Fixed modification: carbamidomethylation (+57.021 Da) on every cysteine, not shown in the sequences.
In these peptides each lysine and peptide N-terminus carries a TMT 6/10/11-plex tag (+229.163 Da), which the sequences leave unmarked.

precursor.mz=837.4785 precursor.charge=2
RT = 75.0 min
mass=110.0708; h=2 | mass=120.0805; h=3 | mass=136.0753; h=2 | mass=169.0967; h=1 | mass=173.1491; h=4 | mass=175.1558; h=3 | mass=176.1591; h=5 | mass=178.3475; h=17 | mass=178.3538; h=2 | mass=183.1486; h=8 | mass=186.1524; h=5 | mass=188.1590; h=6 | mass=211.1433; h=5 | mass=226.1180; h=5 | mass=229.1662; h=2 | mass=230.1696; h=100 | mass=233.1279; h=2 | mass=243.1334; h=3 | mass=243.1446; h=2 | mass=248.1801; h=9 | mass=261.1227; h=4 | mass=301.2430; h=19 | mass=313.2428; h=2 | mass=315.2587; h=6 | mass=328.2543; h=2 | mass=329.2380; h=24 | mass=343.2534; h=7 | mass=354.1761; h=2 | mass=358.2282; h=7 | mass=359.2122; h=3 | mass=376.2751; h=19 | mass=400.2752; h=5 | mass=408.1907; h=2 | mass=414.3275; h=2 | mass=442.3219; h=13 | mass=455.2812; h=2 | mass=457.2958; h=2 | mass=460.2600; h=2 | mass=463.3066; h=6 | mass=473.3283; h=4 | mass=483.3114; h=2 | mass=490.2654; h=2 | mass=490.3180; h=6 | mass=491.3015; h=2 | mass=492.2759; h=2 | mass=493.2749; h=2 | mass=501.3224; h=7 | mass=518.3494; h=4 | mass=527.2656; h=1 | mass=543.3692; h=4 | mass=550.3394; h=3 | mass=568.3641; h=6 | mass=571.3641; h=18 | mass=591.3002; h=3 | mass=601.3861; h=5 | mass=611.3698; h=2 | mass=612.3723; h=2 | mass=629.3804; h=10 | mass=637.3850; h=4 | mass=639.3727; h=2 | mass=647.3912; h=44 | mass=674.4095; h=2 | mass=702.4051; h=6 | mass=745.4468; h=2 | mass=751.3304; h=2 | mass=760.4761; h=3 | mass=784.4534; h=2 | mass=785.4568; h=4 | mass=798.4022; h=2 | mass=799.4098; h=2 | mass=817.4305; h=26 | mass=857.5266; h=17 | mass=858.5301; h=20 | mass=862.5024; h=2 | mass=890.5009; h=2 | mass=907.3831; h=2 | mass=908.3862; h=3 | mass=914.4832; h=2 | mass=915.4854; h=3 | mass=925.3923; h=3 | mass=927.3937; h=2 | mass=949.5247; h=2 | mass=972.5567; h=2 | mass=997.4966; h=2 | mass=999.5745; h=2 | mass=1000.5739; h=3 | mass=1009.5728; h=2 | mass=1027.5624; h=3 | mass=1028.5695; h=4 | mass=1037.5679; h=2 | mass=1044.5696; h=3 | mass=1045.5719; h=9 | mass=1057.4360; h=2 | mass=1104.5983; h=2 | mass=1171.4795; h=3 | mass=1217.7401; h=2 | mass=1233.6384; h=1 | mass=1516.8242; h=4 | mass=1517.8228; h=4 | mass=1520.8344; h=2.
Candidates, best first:
- VLEMDPLPSSK [99%]
Monoisotopic mass: 1672.9475 Da; Error: -3.0 ppm; Explained intensity: 54%; Observed mass: 1672.942 Da
Assignments:
* 376.2751 = y1
* 463.3066 = y2
* 550.3394 = y3
* 647.3912 = y4
* 760.4761 = y5
* 857.5266 = y6
* 972.5567 = y7
* 329.2380 = b1
* 442.3219 = b2
* 571.3641 = b3
* 702.4051 = b4
* 817.4305 = b5
* 914.4832 = b6
* 1027.5624 = b7
* 629.3804 = y4-H2O
* 301.2430 = a1
* 414.3275 = a2
* 543.3692 = a3
* 674.4095 = a4
* 999.5745 = a7
* 230.1696 = cleaved tag
* 1028.5695 = b7 M+1

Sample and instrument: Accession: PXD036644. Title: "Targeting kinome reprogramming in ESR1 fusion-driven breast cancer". Species in the dataset: Homo sapiens and Mus musculus. The sample: material: patient-derived xenograft tumor; clinical group: ER-positive breast cancer; fraction: 04. The digesting enzyme was trypsin. Recorded with HCD fragmentation (instrument: LTQ Orbitrap).